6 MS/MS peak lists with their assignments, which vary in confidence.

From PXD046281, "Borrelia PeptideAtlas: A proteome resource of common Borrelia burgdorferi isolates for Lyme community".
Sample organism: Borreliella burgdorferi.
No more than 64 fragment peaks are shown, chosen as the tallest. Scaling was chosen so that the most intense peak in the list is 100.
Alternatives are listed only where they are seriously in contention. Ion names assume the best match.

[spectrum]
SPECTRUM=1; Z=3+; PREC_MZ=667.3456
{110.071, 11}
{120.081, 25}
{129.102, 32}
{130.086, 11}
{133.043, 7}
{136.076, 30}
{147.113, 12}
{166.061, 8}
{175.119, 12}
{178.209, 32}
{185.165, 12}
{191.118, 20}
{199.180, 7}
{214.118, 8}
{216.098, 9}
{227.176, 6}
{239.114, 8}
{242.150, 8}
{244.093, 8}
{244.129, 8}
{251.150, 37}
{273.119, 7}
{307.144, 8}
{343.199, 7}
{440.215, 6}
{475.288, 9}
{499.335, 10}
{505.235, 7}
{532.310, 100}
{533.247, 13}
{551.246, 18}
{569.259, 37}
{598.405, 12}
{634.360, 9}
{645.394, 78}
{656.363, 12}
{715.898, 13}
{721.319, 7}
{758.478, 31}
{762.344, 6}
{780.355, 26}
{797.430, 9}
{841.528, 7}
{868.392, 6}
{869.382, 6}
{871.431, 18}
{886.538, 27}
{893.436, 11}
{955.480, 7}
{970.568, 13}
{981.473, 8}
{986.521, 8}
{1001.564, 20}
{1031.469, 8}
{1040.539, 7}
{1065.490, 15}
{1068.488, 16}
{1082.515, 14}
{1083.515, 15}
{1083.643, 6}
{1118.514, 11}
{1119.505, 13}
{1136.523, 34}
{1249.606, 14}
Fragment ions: none
Interpretation: unidentified

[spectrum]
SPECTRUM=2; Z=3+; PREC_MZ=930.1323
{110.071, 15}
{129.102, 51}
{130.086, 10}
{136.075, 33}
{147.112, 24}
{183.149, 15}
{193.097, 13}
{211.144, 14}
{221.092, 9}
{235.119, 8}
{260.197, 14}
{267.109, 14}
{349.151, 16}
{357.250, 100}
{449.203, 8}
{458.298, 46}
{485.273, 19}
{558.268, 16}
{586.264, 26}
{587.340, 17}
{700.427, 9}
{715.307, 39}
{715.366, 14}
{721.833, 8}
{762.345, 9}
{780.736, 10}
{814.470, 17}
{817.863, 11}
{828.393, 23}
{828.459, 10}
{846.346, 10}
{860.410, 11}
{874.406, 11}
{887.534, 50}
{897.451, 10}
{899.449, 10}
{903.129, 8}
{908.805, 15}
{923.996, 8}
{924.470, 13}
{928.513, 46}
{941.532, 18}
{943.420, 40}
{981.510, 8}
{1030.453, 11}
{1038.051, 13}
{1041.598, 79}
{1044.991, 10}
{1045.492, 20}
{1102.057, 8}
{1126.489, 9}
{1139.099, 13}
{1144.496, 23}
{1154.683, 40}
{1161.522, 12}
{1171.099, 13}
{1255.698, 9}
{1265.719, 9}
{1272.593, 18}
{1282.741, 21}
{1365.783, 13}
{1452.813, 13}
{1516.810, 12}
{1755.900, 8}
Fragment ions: y(1) +K 147.112; y(2) +L 260.197; y(3) +P 357.250; y(4) +T 458.298; y(5) +E 587.340; y(6) +I 700.427; y(7) +N 814.470; y(8) +N 928.513; y(9) +L 1041.598; y(10) +I 1154.683; y(11) +Q 1282.741; y(13) +SM[+15.9949] 1516.810; b(4) 449.203; b(5) +H 586.264; b(6) +E 715.307; b(7) +L 828.393; b(8) +D 943.420; b(9) +S 1030.453; b(10) +N 1144.496; b(11) +K 1272.593; b(14)++ +SM[+15.9949]Q 817.863; b(15)++ +I 874.406; b(18)++ +LNN 1044.991; y(1)-NH3 130.086; y(11)-NH3 1265.719; y(12)-CH4SO 1365.783; y(13)-CH4SO 1452.813; b(6)-H2O++ 349.151; b(10)-H2O 1126.489; a(2) 129.102; a(5) 558.268; precursor-CH4SO+++ 908.805; internal-PL-CO 183.149; internal-GY-CO 193.097; internal-PL 211.144; internal-GY 221.092; internal-EH 267.109; imm. H 110.071; imm. Y 136.075; b(18)++ M+1 1045.492
Interpretation: VGYEHELDSNKSM[+15.9949]QILNNIETPLK, probability 0.99
Chemical formula: C120H194N32O42S | Error: +0.1 ppm | Intensity explained: 76% | Bond coverage: 19 of 23

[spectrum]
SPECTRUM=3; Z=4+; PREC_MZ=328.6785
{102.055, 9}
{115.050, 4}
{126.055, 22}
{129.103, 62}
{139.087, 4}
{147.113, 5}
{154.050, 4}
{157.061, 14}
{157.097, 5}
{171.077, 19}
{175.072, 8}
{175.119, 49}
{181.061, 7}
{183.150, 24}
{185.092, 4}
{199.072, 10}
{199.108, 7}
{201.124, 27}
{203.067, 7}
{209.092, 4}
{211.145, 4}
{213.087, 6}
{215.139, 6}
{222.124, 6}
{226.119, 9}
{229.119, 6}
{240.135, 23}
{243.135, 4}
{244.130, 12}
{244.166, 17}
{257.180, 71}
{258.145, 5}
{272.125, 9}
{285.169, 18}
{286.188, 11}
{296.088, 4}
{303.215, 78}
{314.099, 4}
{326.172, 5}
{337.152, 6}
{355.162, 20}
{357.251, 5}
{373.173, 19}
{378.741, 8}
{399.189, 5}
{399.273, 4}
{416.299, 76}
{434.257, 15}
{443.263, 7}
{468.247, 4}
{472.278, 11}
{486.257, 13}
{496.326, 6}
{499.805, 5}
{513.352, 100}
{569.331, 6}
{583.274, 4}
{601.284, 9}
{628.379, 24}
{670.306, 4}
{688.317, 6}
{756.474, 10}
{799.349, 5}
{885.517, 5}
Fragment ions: y(1) +R 175.119; y(2) +K 303.215; y(3) +I 416.299; y(4) +P 513.352; y(4)++ 257.180; y(5) +D 628.379; y(6) +K 756.474; y(6)++ 378.741; y(7) +E 885.517; y(7)++ 443.263; y(8)++ +L 499.805; b(2) +[-18.0106]-ES 199.072; b(3) +D 314.099; b(7) 799.349; y(2)-NH3 286.188; y(3)-NH3 399.273; y(4)-NH3 496.326; y(7)-H2O++ 434.257; b(2)-H2O 181.061; b(3)-H2O 296.088; a(2) 171.077; internal-SD-CO 175.072; internal-PI-CO 183.150; internal-DP-CO 185.092; internal-DL-CO 201.124; internal-SD 203.067; internal-PI 211.145; internal-DP 213.087; internal-LE-CO 215.139; internal-DL 229.119; internal-EK-H2O 240.135; internal-LE 243.135; internal-KD 244.130; internal-EK 258.145; internal-DPI 326.172; internal-EKD-H2O 355.162; internal-EKD 373.173; internal-DLEK 486.257; imm. E 102.055
Interpretation: [-18.0106]-ESDLEKDPIKR, probability 0.99
Chemical formula: C56H94N16O20 | Error: +1.4 ppm | Intensity explained: 74% | Bond coverage: 9 of 10

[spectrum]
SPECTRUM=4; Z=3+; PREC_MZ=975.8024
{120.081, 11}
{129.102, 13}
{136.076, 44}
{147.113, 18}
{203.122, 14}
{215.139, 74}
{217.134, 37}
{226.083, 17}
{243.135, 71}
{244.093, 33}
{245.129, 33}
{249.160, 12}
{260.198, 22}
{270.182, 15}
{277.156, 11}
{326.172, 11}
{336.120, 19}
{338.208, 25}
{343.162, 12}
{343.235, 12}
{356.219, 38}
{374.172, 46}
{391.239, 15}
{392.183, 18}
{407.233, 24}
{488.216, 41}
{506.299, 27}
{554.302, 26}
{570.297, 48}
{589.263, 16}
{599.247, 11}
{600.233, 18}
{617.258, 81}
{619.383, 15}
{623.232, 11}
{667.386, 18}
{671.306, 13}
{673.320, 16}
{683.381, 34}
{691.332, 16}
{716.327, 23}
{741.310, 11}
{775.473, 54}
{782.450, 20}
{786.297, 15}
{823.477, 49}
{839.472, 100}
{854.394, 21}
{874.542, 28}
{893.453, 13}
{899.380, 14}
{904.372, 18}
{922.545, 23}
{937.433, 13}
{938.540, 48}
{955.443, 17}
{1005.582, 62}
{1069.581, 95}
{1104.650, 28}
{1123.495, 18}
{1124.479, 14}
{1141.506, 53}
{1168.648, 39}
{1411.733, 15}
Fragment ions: y(1) +K 147.113; y(2) +L 260.198; y(3) +M[+15.9949] 407.233; y(4) +Y 570.297; y(5) +I 683.381; y(6) +V 782.450; y(7) +G 839.472; y(8) +V 938.540; y(9) +M 1069.581; y(10) +V 1168.648; y(12) +NE 1411.733; b(2) +EI 243.135; b(3) +L 356.219; b(6) +YDG 691.332; b(7) +Y 854.394; b(8) +T 955.443; b(10) +GE 1141.506; y(1)-H2O 129.102; y(3)-CH4SO 343.235; y(4)-CH4SO 506.299; y(5)-CH4SO 619.383; y(7)-CH4SO 775.473; y(8)-CH4SO 874.542; y(9)-CH4SO 1005.582; y(10)-CH4SO 1104.650; b(3)-H2O 338.208; b(6)-H2O 673.320; b(8)-H2O 937.433; b(10)-H2O 1123.495; a(2) 215.139; internal-PF-CO 217.134; internal-EN-H2O 226.083; internal-EN 244.093; internal-PF 245.129; internal-LY-CO 249.160; internal-GVI 270.182; internal-LY 277.156; internal-YDG 336.120; internal-NEV 343.162; internal-EPF 374.172; internal-LYD 392.183; internal-PFEN 488.216; internal-PFENE 617.258; internal-PFENEV 716.327; imm. F 120.081; imm. Y 136.076
Interpretation: EILYDGYTGEPFENEVMVGVIYM[+15.9949]LK, probability 0.98
Chemical formula: C134H201N27O42S2 | Error: -0.3 ppm | Intensity explained: 83% | Bond coverage: 17 of 24

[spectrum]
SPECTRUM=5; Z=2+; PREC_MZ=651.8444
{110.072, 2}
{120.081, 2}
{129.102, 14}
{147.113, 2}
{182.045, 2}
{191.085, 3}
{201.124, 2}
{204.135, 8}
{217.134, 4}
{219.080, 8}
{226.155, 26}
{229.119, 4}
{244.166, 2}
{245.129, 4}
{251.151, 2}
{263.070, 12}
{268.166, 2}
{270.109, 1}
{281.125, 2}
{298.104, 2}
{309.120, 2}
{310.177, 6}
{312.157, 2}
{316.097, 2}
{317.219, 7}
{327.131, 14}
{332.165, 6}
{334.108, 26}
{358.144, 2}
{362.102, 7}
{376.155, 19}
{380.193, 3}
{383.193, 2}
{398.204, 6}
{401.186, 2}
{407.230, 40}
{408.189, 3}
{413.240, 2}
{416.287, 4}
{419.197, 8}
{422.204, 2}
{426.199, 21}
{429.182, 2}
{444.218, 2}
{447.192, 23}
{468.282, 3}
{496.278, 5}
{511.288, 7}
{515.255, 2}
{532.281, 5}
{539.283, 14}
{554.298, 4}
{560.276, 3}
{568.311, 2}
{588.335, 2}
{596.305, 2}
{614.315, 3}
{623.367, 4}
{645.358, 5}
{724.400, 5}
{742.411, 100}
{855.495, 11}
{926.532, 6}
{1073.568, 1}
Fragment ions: y(1) +K 147.113; y(2) +G 204.135; y(3) +I 317.219; y(4) +V 416.287; y(6) +GD 588.335; y(7) +G 645.358; y(8) +P 742.411; y(9) +L 855.495; y(10) +A 926.532; y(11) +M[+15.9949] 1073.568; b(2) +ID 229.119; b(3) +M[+15.9949] 376.155; b(4) +A 447.192; b(5) +L 560.276; y(1)-H2O 129.102; y(8)-H2O 724.400; b(3)-CH4SO 312.157; b(3)-H2O 358.144; b(4)-CH4SO 383.193; b(4)-H2O 429.182; b(5)-CH4SO 496.278; a(2) 201.124; a(4) 419.197; a(5) 532.281; internal-M[+15.9949]A-CO 191.085; internal-M[+15.9949]A 219.080; internal-DM[+15.9949] 263.070; internal-LPG 268.166; internal-PGGD 327.131; internal-M[+15.9949]AL 332.165; internal-DM[+15.9949]A 334.108; internal-PGGDV 426.199; internal-PGGDVI 539.283
Interpretation: IDM[+15.9949]ALPGGDVIGK via the M+1 peak, probability 0.99
Chemical formula: C56H96N14O19S | Intensity explained: 70% | Bond coverage: 10 of 12

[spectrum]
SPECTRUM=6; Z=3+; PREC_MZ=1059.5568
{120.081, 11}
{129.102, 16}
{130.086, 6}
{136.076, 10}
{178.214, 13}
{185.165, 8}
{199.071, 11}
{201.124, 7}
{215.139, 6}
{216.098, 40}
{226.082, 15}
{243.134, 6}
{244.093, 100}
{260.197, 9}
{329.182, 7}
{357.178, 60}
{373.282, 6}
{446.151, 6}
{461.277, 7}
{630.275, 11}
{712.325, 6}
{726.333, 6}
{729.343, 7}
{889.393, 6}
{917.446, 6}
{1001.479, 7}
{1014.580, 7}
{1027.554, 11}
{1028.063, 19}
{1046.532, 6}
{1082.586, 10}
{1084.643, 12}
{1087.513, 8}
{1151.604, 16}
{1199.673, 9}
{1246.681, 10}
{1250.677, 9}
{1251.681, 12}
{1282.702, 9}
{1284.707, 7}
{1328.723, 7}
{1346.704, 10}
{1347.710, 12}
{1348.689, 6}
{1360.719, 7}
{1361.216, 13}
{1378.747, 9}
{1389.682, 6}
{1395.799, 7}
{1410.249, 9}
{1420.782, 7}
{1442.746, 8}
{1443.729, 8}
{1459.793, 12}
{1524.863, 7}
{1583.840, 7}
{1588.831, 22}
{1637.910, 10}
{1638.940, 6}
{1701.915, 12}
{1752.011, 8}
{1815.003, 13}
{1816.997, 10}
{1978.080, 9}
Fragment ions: y(2) +LK 260.197; y(3) +L 373.282; y(9) 1084.643; y(10) +D 1199.673; y(11) +M[+15.9949] 1346.704; y(12) +I 1459.793; y(13) +E 1588.831; y(14) +L 1701.915; y(15) +L 1815.003; y(16) +Y 1978.080; y(23)++ 1360.719; y(24)++ +V 1410.249; b(2) +NE 244.093; b(3) +I 357.178; y(1)-H2O 129.102; y(1)-NH3 130.086; y(11)-CH4SO 1282.702; y(12)-CH4SO 1395.799; y(14)-CH4SO 1637.910; y(23)-CH4SO++ 1328.723; b(2)-H2O 226.082; a(2) 216.098; a(3) 329.182; internal-EI-CO 215.139; internal-EI 243.134; internal-DNTD 446.151; internal-LALY 461.277; imm. Y 136.076; y(11) M+1 1347.710; y(23)++ M+1 1361.216; y(14)-CH4SO M+1 1638.940
Interpretation: NEIVDNTDLALYLLEIM[+15.9949]DQNNKNILLK via the M+1 peak, probability 0.95
Chemical formula: C139H231N35O47S | Intensity explained: 62% | Bond coverage: 13 of 26